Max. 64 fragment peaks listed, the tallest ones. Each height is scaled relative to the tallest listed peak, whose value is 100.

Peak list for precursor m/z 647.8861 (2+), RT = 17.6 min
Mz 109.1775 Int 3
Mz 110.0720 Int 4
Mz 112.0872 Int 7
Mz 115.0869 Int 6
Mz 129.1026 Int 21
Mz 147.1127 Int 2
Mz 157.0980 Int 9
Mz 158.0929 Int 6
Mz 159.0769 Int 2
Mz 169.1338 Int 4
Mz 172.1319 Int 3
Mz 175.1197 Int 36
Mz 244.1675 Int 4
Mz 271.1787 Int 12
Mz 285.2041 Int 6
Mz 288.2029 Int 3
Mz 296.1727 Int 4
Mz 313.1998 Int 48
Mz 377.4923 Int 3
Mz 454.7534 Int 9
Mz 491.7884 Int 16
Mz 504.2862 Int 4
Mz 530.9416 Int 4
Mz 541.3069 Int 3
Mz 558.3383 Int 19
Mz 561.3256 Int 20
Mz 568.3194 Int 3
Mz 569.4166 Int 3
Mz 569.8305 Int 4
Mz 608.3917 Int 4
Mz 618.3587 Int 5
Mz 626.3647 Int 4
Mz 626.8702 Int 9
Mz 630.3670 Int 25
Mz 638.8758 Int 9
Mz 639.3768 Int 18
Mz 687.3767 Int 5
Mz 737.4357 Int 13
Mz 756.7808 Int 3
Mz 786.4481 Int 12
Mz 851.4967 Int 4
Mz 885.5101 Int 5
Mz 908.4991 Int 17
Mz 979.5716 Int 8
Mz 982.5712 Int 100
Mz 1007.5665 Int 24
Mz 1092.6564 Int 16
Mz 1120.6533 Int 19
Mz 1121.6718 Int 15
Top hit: GVRPVVENGVIR
Confidence in the match: low, 40%
Also possible: GVRPVVENGIVR [very low, 35%]
Neutral mass: 1293.758 Da
Peak identities (first sequence): 112.0872 imm. R-NH3; 129.1026 a2; 157.0980 b2; 158.0929 y1-NH3; 175.1197 y1; 271.1787 y2-NH3; 285.2041 a3; 288.2029 y2; 296.1727 b3-NH3; 313.1998 b3; 454.7534 b9++; 491.7884 y9++; 504.2862 b10++; 541.3069 y5-NH3; 558.3383 y5; 561.3256 y10-NH3++; 608.3917 b6; 638.8758 precursor-H2O++; 639.3768 precursor-NH3++; 687.3767 y6; 737.4357 b7; 786.4481 y7; 885.5101 y8; 908.4991 b9; 979.5716 a10; 982.5712 y9; 1007.5665 b10; 1092.6564 a11; 1120.6533 b11

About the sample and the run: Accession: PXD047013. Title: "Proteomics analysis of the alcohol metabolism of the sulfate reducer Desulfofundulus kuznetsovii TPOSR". Taxonomy: Desulfofundulus sp. TPOSR. Sample details: strain: TPOSR (DSM 110707); genome: GCF_011393055.1; material: cells; treatment: lactate (20 mM) as electron donor; time: mid-exponential phase. Enzyme: trypsin. Which instrument and fragmentation? Orbitrap Exploris 480 and HCD.